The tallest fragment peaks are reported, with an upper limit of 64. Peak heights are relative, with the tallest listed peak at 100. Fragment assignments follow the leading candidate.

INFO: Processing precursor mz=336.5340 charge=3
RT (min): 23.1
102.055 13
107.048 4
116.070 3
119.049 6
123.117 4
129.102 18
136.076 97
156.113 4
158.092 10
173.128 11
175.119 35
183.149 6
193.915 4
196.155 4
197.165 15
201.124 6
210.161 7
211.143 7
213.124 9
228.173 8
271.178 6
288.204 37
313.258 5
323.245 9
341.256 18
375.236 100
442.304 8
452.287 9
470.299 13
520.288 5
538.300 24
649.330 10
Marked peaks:
102.055  immonium E
136.076  immonium Y
158.092  y1-17
173.128  internal SL-28
175.119  y1
201.124  internal SL
210.161  b2-18
211.143  b2-17
228.173  b2
271.178  y2-17
288.204  y2
313.258  a3
323.245  b3-18
341.256  b3
375.236  y3
442.304  a4
452.287  b4-18
470.299  b4
520.288  y4-18
538.300  y4
649.330  y5-18
Suggested sequence: KVLEYSLR
Estimated probability: 99%
Next best: none
Modifications: none
Chemical formula: C46H78N12O13
Theoretical neutral mass: 1006.5811 Da
Mass error: -1.0 ppm
Backbone bonds with an ion: 6 of 7
Protein: ATP-dependent Clp protease ATP-binding subunit ClpC1 (clpC1, A0A0D8FUM5)
Location: 99-106
Measured neutral mass: 1006.580 Da

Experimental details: The sample is from Ferrimicrobium acidiphilum DSM 19497. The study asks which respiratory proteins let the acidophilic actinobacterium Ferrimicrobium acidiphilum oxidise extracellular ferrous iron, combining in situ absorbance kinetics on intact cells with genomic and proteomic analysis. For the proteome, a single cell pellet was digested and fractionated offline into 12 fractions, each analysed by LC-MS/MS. The sample: strain: DSM 19497; material: cells. Proteins were proteolysed with trypsin. Spectra were recorded on Orbitrap Fusion using HCD fragmentation.